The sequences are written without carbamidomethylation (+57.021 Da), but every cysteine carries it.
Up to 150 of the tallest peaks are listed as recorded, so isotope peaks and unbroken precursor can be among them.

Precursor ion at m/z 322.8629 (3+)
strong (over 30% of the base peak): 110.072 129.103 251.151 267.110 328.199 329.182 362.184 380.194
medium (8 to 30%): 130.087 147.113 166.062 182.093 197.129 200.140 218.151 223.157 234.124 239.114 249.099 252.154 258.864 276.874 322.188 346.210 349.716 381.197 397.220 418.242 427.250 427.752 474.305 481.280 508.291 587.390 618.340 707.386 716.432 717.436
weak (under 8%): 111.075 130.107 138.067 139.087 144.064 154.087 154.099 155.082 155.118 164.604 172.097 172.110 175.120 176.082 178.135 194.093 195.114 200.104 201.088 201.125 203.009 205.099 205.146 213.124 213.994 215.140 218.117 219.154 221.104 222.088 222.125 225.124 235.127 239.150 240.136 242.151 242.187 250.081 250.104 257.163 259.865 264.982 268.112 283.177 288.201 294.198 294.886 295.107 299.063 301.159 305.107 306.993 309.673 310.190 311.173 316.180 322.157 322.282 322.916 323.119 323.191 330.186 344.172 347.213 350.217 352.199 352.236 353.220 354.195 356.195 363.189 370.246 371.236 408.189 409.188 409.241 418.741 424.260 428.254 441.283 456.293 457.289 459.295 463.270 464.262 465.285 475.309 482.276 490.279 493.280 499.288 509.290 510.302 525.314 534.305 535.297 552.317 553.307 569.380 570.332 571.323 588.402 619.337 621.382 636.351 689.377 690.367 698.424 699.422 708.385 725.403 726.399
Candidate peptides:
  IHELKQAK (0.99)
Molecular formula: C43H75N13O12
Mass error: +1.1 ppm
Share of listed intensity explained: 70%
Bonds covered: 7 of 7
Species: Homo sapiens
Precursor neutral mass: 965.567 Da
Annotation: y1 147.11 | y2 218.15 | y3 346.21 | y4 474.31 | y5 587.39 | y5^2+ 294.20 | y6 716.43 | y7^2+ 427.25 | b2 251.15 | b3 380.19 | b4 493.28 | y1-H2O 129.10 | y1-NH3 130.09 | y2-H2O 200.14 | y2-NH3 201.13 | y3-H2O 328.20 | y3-NH3 329.18 | y4-H2O 456.29 | y6-H2O 698.42 | y6-H2O^2+ 349.72 | y7-H2O^2+ 418.24 | b3-H2O 362.18 | a2 223.16 | a3 352.20 | a4 465.29 | internal QA-CO 172.11 | internal QA 200.10 | internal HE-CO 239.11 | internal LK 242.19 | internal HE-H2O 249.10 | internal KQ 257.16 | internal HE 267.11 | internal LKQ 370.25 | internal LKQA 441.28 | internal ELKQ 499.29 | internal HELK 508.29 | immonium H 110.07 | immonium H isotope 111.08 | y1-H2O isotope 130.11 | y2 isotope 219.15 | internal HE-H2O isotope 250.10 | b2 isotope 252.15 | internal HE isotope 268.11 | y3-NH3 isotope 330.19 | y3 isotope 347.21 | y6-H2O^2+ isotope 350.22 | b3-H2O isotope 363.19 | b3 isotope 381.20 | y7-H2O^2+ isotope 418.74 | y7^2+ isotope 427.75 | y7^2+ 2nd isotope 428.25 | y4 isotope 475.31 | internal HELK isotope 509.29 | y6-H2O isotope 699.42 | y6 isotope 717.44

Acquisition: Organism: Homo sapiens. The proteins underwent trypsin digestion. Fragmentation mode: HCD.